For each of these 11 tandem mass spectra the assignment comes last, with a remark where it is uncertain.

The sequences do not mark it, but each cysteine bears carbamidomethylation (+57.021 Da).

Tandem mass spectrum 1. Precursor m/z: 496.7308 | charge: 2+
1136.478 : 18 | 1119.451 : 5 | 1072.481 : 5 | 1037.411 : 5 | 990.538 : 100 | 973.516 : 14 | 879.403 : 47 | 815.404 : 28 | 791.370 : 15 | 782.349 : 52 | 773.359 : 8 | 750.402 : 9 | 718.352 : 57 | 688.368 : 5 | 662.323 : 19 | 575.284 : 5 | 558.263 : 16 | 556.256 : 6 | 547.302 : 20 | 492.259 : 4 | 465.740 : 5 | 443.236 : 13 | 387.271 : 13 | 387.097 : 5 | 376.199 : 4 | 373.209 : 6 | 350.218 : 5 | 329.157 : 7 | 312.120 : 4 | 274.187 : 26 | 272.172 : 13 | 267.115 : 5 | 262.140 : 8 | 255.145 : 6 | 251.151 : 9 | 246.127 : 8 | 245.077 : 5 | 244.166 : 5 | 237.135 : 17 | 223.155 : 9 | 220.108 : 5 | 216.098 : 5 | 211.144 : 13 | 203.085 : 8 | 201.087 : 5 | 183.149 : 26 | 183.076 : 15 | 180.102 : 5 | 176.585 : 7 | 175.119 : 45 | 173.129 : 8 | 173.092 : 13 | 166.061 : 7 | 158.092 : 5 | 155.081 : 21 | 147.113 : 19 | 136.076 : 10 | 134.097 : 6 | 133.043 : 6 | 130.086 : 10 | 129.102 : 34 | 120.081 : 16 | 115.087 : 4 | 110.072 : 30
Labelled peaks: imm. C(cam) 133.043; y1-NH3 158.092; a2 173.092; y1 175.119; b2-H2O 183.076; b2 201.087; y2 274.187; b3-H2O 312.120; y3 387.271; y4 547.302; y5 662.323; y6-H2O 773.359; y6 791.370
Plausible peptides:
  EAEDCIVR via the M+1 peak | 99%

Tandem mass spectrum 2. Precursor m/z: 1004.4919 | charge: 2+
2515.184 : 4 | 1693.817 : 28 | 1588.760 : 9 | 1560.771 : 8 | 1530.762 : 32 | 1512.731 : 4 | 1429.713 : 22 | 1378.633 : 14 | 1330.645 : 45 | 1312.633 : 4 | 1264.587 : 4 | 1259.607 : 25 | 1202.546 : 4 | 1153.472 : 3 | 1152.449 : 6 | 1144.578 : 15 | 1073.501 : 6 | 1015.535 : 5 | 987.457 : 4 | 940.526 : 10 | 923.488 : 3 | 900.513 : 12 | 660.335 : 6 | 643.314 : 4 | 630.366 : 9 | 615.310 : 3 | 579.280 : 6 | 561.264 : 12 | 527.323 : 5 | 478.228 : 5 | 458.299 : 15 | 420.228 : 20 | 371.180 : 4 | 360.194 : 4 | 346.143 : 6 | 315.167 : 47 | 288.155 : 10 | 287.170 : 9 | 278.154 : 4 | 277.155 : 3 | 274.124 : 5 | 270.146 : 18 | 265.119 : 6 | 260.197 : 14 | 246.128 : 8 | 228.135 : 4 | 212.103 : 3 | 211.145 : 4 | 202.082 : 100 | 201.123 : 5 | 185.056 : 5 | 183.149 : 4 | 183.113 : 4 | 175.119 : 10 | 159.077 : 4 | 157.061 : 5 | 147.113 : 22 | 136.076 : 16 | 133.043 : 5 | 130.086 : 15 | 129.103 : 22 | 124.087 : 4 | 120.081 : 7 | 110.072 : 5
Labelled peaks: y1-H2O 129.103; y1-NH3 130.086; imm. C(cam) 133.043; imm. Y 136.076; y1 147.113; internal-TV-H2O 183.113; internal-PL-CO 183.149; b2-NH3 185.056; internal-TV 201.123; b2 202.082; internal-PL 211.145; internal-NP 212.103; internal-NI 228.135; internal-LC-CO 246.128; y2 260.197; internal-YT 265.119; internal-LC 274.124; internal-IY 277.155; a3 287.170; b3 315.167; y3 420.228; b4 478.228; b5-H2O 561.264; b5 579.280; y5 630.366; b6-H2O 660.335; y7 900.513; y8 1015.535; y9 1144.578; y10 1259.607; b11 1264.587; y11-H2O 1312.633; y11 1330.645; b12 1378.633; y12 1429.713; y13 1530.762; a14 1560.771; b14 1588.760; y14 1693.817
Plausible peptides:
  SNIYTVADEDRNPLCLK | 99%

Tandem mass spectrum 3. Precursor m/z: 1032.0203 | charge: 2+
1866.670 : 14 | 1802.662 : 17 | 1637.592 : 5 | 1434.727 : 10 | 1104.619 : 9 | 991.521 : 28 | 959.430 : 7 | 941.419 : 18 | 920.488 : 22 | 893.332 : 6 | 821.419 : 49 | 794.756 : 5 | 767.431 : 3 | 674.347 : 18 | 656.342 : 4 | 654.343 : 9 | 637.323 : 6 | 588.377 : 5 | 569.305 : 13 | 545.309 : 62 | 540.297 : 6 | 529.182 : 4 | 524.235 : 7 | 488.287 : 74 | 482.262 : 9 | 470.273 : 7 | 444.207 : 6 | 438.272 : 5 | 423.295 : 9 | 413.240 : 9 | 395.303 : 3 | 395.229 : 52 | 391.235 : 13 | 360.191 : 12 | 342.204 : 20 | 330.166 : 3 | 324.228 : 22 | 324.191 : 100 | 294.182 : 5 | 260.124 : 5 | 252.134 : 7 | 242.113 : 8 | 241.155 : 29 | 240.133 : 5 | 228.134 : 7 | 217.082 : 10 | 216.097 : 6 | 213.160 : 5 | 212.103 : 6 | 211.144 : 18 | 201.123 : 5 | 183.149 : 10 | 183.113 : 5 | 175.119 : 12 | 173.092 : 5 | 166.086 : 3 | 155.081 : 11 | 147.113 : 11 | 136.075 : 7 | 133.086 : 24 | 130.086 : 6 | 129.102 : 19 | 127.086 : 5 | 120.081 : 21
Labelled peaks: imm. F 120.081; internal-GP-CO 127.086; y1-H2O 129.102; y1-NH3 130.086; y1 147.113; internal-GP 155.081; internal-TA 173.092; internal-VT-H2O 183.113; internal-VT 201.123; a2 213.160; internal-NT 216.097; internal-SE 217.082; b2 241.155; internal-TAS-H2O 242.113; internal-GPP 252.134; internal-TAS 260.124; y2 294.182; b3-H2O 324.191; b3 342.204; y3 391.235; b4-H2O 395.229; b4 413.240; internal-DNTL 444.207; y4-H2O 470.273; b5-H2O 482.262; y4 488.287; y5 545.309; y6-H2O 656.342; y6 674.347; y7 821.419; y8 920.488; b9-H2O 941.419; b9 959.430; y9 991.521; y10 1104.619; y13 1434.727
Plausible peptides:
  (fo)-IVTASEDNTLAVFEGPPFK | 90%

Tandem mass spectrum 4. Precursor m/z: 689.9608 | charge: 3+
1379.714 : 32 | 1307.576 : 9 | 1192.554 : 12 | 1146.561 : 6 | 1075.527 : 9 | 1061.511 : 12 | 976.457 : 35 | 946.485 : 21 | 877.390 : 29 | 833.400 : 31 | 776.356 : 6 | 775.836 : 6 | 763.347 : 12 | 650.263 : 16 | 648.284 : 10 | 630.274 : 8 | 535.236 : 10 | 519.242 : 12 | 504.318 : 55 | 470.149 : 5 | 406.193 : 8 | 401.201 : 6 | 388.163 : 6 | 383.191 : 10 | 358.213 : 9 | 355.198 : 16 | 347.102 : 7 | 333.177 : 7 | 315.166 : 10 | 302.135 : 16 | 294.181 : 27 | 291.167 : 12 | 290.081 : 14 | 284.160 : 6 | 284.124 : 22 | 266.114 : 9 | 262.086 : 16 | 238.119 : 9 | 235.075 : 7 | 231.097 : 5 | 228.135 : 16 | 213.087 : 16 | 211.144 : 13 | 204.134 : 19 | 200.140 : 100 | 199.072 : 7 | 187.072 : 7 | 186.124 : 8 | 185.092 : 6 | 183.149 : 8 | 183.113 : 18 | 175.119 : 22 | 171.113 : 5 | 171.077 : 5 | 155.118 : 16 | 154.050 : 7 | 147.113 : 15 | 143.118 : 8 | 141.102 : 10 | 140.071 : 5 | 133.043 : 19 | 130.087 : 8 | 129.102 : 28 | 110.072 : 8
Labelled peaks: y1-H2O 129.102; y1-NH3 130.087; imm. C(cam) 133.043; y1 147.113; y2-H2O 186.124; a2 200.140; y2 204.134; b2 228.135; y3-H2O 315.166; y3 333.177; internal-CEG 347.102; b3 388.163; y5 519.242; y6-H2O 630.274; y6 648.284; y15²⁺ 775.836; y8 833.400; y9 946.485; y10 1061.511; y11 1192.554; y12 1307.576
Plausible peptides:
  NICEGGEDMDIGKEGEEGK via the M+1 peak | 99%

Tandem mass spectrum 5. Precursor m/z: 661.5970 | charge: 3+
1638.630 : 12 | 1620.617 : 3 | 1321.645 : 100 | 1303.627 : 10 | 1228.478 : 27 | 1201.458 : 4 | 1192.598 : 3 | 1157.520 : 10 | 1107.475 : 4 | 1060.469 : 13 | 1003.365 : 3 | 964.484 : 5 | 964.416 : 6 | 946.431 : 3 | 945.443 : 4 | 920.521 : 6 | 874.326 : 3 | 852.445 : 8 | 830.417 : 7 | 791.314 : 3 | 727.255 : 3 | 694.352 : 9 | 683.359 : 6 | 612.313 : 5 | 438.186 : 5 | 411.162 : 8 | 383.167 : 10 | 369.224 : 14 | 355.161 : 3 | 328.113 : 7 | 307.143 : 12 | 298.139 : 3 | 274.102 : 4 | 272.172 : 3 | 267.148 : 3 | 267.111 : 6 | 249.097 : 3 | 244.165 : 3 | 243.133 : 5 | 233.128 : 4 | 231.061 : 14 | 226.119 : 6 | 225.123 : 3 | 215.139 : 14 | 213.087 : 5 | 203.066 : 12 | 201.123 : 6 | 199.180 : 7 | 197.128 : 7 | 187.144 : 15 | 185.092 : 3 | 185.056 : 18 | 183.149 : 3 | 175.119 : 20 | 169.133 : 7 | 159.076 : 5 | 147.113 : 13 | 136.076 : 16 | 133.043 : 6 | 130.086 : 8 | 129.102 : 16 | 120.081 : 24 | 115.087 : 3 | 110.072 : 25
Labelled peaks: imm. H 110.072; imm. F 120.081; y1-H2O 129.102; y1-NH3 130.086; imm. C(cam) 133.043; y1 147.113; a2 203.066; b2 231.061; internal-GSE 274.102; y2 307.143; internal-PQE 355.161; internal-GSEH 411.162; y3 438.186; y5 727.255; y12²⁺ 791.314; y6 874.326; y7 1003.365; y9 1228.478; y13-H2O 1620.617; y13 1638.630
Plausible peptides:
  DDIGSEHPQEFCEMCK via the M+1 peak | 99%

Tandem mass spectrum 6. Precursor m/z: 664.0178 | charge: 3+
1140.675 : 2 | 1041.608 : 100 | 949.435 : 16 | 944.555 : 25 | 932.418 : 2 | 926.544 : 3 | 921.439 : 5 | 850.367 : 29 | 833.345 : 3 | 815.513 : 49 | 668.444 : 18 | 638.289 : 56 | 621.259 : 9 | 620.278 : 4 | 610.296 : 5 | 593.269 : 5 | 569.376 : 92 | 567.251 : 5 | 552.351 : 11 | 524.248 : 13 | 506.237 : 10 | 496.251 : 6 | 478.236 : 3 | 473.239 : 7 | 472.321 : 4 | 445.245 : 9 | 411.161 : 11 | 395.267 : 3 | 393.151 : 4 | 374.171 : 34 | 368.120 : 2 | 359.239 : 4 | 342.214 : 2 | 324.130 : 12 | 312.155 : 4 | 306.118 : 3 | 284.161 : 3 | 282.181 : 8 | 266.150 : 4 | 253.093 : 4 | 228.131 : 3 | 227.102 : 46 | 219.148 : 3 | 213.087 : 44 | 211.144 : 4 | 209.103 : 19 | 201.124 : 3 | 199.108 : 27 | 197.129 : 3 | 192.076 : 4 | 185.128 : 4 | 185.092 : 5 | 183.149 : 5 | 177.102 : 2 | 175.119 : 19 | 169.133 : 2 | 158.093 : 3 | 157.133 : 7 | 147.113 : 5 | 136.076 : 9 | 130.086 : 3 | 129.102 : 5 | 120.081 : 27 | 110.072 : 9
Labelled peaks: imm. H 110.072; imm. F 120.081; internal-LA-CO 157.133; y1-NH3 158.093; internal-VP-CO 169.133; y1 175.119; internal-PL-CO 183.149; internal-PD-CO 185.092; internal-LA 185.128; internal-VP 197.129; internal-PE-CO 199.108; internal-SL 201.124; b2 209.103; internal-PL 211.144; internal-PD 213.087; internal-PE 227.102; internal-HD 253.093; internal-PLA 282.181; b3-H2O 306.118; internal-PDV 312.155; b3 324.130; y3-NH3 342.214; y3 359.239; internal-PEF 374.171; b4-H2O 393.151; internal-PLAL 395.267; b4 411.161; y4 472.321; internal-VPEF 473.239; a5 496.251; b5-H2O 506.237; b5 524.248; y5-NH3 552.351; y5 569.376; a6 610.296; b6-H2O 620.278; b6-NH3 621.259; b6 638.289; y6 668.444; y7 815.513; b8-NH3 833.345; b8 850.367; a9 921.439; y8-H2O 926.544; b9-NH3 932.418; y8 944.555; b9 949.435; y9 1041.608; y10 1140.675
Plausible peptides:
  AHDSLNPDVPEFVPLALR | 99%

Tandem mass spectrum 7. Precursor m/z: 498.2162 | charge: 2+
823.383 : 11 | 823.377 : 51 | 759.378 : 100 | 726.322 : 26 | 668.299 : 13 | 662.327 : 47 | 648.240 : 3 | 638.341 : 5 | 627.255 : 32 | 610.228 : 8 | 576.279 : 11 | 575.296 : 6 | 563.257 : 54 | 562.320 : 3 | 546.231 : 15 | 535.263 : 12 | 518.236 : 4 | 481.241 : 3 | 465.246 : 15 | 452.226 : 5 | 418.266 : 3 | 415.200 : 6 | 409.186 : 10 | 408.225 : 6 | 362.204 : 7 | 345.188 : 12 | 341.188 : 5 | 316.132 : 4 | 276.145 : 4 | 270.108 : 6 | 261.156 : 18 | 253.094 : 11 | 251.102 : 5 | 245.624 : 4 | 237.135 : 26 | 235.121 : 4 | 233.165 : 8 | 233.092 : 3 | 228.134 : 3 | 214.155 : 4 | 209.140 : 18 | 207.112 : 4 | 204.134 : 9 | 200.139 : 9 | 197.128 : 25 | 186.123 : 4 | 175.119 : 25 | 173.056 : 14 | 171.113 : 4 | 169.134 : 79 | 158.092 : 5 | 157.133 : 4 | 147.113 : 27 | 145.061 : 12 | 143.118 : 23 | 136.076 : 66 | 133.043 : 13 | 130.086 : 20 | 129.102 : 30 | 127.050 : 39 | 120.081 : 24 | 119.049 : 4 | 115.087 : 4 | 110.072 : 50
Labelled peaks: a2 145.061; y1-NH3 158.092; b2 173.056; y1 175.119; b3 270.108; y3-CH4SO 345.188; y3 409.186; y4-CH4SO 563.257; y4-NH3 610.228; y4 627.255; y5-CH4SO 662.327; y5 726.322; y6-CH4SO 759.378; y6 823.377
Plausible peptides:
  GDPVW(diox)SM(ox)R | 90%

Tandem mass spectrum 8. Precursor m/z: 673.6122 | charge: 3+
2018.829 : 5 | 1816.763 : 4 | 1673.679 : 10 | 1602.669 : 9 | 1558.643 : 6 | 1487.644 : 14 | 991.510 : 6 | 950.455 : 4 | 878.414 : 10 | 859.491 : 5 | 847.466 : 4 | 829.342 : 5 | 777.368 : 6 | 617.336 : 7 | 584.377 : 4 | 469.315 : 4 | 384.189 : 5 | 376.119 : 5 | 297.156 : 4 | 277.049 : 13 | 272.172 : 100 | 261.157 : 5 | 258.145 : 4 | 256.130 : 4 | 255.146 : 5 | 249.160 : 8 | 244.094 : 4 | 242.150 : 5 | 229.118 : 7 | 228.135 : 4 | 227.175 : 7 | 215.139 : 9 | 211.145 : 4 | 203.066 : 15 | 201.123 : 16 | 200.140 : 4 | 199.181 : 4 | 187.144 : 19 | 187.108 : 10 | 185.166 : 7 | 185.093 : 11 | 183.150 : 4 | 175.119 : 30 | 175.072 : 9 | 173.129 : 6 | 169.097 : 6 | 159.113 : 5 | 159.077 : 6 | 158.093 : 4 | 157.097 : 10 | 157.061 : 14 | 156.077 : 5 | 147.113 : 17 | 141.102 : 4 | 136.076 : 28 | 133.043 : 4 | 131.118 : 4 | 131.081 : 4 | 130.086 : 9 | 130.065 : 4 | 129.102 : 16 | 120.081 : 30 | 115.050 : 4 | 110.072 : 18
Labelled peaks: imm. C(cam) 133.043; y1-NH3 158.093; a2 175.072; y1 175.119; b2 203.066; y5 617.336; y6 777.368; y7 878.414; y14 1602.669; y16 1816.763; prec 2018.829
Plausible peptides:
  SDVDDANMAAITCSLQNR and a calcium ion in place of two protons (+37.947 Da), position not fixed by the fragments | 40%

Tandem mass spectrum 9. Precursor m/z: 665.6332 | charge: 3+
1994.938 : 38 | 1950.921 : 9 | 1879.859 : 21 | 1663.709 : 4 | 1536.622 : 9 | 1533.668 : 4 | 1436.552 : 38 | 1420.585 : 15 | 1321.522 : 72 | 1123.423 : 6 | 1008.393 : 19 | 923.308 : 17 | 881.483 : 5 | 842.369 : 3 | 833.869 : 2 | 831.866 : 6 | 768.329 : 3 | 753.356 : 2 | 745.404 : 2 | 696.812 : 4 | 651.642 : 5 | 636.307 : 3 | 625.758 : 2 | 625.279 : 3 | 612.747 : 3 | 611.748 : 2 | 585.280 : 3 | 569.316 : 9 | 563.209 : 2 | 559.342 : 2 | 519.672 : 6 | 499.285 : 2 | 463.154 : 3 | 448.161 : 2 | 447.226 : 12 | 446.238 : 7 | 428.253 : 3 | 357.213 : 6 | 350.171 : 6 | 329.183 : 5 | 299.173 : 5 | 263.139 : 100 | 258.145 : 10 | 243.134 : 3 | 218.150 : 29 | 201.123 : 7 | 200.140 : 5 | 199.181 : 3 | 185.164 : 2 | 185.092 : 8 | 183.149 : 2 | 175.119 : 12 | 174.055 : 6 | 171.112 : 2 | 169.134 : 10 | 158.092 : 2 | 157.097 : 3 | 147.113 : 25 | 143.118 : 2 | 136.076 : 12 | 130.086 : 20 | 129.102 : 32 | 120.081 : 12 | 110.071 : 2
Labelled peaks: y1-H2O 129.102; y1-NH3 130.086; y1 147.113; a2 185.092; y2-H2O 200.140; y2-NH3 201.123; y2 218.150; y3-H2O 329.183; y5 559.342; y7 745.404; y14-H2O²⁺ 753.356; y15²⁺ 842.369; b12 1321.522; b13 1436.552; y17 1879.859
Plausible peptides:
  DPVCMGPENIVADVLEAK plus a calcium ion in place of two protons (+37.947 Da), site not determined | 40%

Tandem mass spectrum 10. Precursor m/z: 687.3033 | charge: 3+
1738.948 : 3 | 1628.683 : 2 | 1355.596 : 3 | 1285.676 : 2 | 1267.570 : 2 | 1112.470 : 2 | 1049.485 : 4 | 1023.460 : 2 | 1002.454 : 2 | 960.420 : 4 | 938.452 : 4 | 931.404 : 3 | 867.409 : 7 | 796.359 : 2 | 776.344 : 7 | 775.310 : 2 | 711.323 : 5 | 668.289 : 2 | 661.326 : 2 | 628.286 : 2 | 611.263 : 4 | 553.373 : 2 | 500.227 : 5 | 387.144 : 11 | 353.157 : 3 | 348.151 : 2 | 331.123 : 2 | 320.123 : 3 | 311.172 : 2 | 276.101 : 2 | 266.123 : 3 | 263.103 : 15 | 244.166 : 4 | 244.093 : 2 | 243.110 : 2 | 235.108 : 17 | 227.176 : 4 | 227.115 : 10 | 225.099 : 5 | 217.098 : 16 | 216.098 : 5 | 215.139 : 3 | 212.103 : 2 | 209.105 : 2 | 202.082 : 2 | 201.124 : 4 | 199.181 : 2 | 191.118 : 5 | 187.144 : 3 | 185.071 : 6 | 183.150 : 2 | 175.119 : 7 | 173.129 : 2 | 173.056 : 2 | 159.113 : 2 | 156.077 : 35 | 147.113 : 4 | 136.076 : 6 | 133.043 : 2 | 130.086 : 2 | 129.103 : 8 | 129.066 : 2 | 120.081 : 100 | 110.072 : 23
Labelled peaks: imm. H 110.072; imm. F 120.081; internal-AG 129.066; imm. C(cam) 133.043; y1 156.077; internal-DG 173.056; internal-LS-CO 173.129; internal-TL-CO 187.144; internal-LS 201.124; y2-H2O 209.105; internal-TL 215.139; internal-SH 225.099; y2 227.115; a2 235.108; b2 263.103; internal-HQ 266.123; internal-M(ox)Q 276.101; b3 320.123; internal-GDGT 331.123; internal-SHQ 353.157; y3 387.144; y4 500.227; y5-NH3 611.263; y5 628.286; y6-CH4SO 711.323; y6 775.310; y14-NH3²⁺ 776.344; y8-CH4SO 867.409; y8 931.404; y9-CH4SO 938.452; y9 1002.454; b11-NH3 1112.470; y11 1267.570
Plausible peptides:
  FDGDGTLSHQAGVM(ox)QLCAH | 99%

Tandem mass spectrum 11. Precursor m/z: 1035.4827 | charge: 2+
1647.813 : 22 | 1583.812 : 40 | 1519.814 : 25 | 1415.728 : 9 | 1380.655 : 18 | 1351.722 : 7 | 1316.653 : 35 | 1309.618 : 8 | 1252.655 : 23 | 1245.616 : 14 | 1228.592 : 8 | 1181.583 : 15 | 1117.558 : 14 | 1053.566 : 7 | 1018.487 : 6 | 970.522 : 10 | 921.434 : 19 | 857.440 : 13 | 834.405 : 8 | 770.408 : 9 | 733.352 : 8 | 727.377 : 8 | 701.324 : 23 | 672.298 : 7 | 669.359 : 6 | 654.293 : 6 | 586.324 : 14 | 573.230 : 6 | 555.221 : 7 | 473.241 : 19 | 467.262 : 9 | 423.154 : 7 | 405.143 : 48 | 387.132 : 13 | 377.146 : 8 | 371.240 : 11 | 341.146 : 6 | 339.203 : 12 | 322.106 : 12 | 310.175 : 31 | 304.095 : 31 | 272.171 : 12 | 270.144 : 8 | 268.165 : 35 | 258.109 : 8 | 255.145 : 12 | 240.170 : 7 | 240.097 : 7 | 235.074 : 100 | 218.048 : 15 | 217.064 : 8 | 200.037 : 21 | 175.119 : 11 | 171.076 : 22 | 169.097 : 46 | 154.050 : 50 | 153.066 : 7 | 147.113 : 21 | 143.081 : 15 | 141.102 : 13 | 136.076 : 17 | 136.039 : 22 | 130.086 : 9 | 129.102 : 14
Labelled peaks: y1-H2O 129.102; y1-NH3 130.086; imm. Y 136.076; y1 147.113; b2-CH4SO 171.076; b2-H2O 217.064; b2 235.074; b3-CH4SO 258.109; internal-PAV 268.165; internal-TPA 270.144; b3-H2O 304.095; y2 310.175; b3 322.106; internal-PAVA 339.203; b4-H2O 405.143; b4 423.154; internal-PAVAQ 467.262; y3 473.241; b6-H2O 573.230; y4 586.324; b7-H2O 672.298; y10 1309.618; y11 1380.655; y14 1647.813
Plausible peptides:
  SM(ox)STPAVAQM(diox)LSTMLYYK | 70%
  SM(ox)STPAVAQMLSTM(diox)LYYK | 20%
The peaks do not settle the modification site.

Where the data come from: Species in the dataset: Spodoptera frugiperda and Trichoplusia ni. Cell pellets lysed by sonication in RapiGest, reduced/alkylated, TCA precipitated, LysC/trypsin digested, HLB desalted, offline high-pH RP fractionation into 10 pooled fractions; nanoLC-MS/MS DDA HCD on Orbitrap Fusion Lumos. Protease: trypsin. These are deconvoluted peaks, so an ion of higher charge, the precursor included, can appear at its 1+ m/z.